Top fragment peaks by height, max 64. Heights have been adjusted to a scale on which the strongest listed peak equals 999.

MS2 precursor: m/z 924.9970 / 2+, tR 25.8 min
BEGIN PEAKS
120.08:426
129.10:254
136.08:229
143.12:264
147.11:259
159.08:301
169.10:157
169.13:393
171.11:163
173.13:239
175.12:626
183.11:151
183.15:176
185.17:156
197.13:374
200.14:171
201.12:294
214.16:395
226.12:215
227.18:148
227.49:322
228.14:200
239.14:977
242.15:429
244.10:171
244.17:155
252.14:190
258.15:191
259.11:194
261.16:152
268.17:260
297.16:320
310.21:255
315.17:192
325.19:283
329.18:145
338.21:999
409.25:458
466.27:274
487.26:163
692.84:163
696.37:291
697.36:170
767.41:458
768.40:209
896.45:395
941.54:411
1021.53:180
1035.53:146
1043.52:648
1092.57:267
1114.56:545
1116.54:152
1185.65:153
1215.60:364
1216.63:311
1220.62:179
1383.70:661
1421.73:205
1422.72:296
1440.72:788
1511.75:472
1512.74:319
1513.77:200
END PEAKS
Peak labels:
147.11: y1 +K
1021.53: y9
1092.57: y10 +A
1421.73: y13 +SEI
171.11: b2 +IG
228.14: b3 +G
315.17: b4 +S
129.10: y1-18
297.16: b4-18
143.12: a2
200.14: a3
120.08: Imm-F
1422.72: y13 M+1
Suggested sequence: IGGSISEIATAAE[+57.0215]QFLGK
Confidence in the match: long shot
Measured neutral mass: 1847.979 Da

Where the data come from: Proteolysis: trypsin. The spectra come from Q Exactive HF, and fragmentation was by HCD.